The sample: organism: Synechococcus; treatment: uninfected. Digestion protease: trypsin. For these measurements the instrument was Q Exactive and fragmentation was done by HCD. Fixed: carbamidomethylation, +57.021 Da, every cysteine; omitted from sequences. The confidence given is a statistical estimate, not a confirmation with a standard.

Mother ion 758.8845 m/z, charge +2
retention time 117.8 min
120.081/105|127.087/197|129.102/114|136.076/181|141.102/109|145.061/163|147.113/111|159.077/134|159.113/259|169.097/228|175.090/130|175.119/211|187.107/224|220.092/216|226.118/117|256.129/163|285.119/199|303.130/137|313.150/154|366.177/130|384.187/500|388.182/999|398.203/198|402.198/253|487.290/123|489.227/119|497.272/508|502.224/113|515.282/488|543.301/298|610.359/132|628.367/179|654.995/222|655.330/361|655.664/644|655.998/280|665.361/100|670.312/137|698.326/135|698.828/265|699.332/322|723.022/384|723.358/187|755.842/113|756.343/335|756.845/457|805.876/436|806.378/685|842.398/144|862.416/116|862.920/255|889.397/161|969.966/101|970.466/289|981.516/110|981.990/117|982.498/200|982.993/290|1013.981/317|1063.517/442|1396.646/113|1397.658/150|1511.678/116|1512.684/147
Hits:
1. SAATALIGQTNTPASGG (confidence 0.90)
Mods: none
Theoretical neutral mass: 1515.7529 Da
Mass error: +1.0 ppm
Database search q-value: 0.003
Fragment assignments:
220.09 y3
388.18 y5
489.23 y6
889.40 y10
159.08 b2
402.20 b5
515.28 b6
628.37 b7
313.15 b4-H2O
384.19 b5-H2O
497.27 b6-H2O
610.36 b7-H2O
487.29 a6
256.13 internal PAS